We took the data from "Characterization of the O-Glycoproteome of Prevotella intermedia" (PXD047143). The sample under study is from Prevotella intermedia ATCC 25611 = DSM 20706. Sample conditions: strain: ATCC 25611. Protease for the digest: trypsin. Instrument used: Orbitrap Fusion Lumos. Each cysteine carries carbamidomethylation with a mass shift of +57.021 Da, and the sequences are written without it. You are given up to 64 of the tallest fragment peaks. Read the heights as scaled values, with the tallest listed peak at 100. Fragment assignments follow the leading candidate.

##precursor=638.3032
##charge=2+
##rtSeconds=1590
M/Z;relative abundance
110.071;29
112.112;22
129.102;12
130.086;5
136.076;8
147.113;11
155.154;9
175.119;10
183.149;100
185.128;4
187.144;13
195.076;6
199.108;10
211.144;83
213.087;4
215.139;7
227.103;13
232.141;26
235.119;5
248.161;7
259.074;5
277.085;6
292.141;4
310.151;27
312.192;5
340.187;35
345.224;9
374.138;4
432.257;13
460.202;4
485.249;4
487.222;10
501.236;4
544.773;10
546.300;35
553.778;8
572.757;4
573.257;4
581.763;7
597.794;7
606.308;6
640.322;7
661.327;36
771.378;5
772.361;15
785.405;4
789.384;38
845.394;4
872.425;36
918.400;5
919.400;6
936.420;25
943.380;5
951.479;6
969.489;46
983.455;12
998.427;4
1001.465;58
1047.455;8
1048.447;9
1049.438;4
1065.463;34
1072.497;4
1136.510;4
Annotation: y1 at 175.119, y2 at 232.141, y3 at 345.224, y4 at 432.257, y5 at 546.300, y6 at 661.327, y7 at 789.384, y8 at 936.420, y9 at 1065.463, y10 at 1136.510, b2 at 211.144, b3 at 340.187, b4 at 487.222, y7-H2O at 771.378, y7-NH3 at 772.361, y8-CH4SO at 872.425, y8-NH3 at 919.400, y8-NH3++ at 460.202, y9-CH4SO at 1001.465, y9-H2O at 1047.455, y10-CH4SO at 1072.497, a1 at 112.112, a2 at 183.149, a3 at 312.192, precursor-CH4SO++ at 606.308, internal EM(ox)-H2O at 259.074, internal EM(ox) at 277.085
Peptide: (+26)-LAEM(ox)QDNSIGR
Assignment confidence: 0.85
Next best: none in contention
PTMs: an acetaldehyde adduct on the N-terminus and oxidation on M4
Calculated mass: 1274.5925 Da
Error: -0.5 ppm
Intensity explained: 66%
Bonds covered: 10 of 10
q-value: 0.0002
Source protein: Alkyl hydroperoxide reductase C (ahpC, A0A0H5B3W0)
Position in protein: 134-144
Protein's organism: Prevotella intermedia
Order not fixed by the main ion series: none